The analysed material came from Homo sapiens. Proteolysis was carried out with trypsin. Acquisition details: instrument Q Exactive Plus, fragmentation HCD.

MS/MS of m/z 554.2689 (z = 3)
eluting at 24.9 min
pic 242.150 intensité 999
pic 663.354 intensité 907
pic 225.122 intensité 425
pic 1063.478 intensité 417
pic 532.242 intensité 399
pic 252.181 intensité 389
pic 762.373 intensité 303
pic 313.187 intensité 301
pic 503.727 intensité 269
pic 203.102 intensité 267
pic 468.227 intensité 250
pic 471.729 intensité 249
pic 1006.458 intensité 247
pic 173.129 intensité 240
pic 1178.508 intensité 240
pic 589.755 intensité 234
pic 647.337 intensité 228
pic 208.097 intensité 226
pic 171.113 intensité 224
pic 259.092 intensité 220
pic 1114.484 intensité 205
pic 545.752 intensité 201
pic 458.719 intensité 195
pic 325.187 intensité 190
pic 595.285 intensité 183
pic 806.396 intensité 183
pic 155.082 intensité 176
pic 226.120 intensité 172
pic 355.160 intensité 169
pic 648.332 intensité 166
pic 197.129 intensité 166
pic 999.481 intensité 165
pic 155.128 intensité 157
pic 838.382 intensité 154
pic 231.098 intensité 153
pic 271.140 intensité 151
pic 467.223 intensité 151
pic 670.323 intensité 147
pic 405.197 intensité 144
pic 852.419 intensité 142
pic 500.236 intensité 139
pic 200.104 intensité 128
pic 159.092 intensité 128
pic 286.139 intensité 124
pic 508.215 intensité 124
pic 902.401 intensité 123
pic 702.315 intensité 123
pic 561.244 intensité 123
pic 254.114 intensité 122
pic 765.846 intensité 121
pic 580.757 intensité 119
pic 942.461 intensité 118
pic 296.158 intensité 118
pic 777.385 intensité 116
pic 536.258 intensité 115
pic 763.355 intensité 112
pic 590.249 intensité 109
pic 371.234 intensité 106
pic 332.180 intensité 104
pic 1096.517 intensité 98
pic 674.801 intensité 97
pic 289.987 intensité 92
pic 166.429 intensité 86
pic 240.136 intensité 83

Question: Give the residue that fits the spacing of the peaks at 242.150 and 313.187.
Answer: A difference of 71.037 is observed; it matches alanine (A), residue mass 71.037.

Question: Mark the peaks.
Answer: {"405.20": "y3 +KEE", "203.10": "y3 2+", "647.34": "y4 +K[GG]", "762.37": "y5 +D", "1006.46": "y7 +PM[Oxidation]", "503.73": "y7 2+", "1063.48": "y8 +G", "532.24": "y8 2+", "1178.51": "y9 +D", "589.76": "y9 2+", "674.80": "y11 2+ +AV", "242.15": "b2 +LQ", "313.19": "b3 +A", "259.09": "y2-H2O", "942.46": "y7-CH4SO", "471.73": "y7-CH4SO 2+", "999.48": "y8-CH4SO", "580.76": "y9-H2O 2+", "765.85": "y13-NH3 2+", "225.12": "b2-NH3", "296.16": "b3-NH3", "271.14": "int. QAA", "286.14": "int. AVD"}

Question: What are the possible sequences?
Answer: LQAAVDGPM[Oxidation]DK[GG]KEE (prob. 0.90); LQAAVDGPM[Oxidation]DKK[GG]EE (prob. 0.10)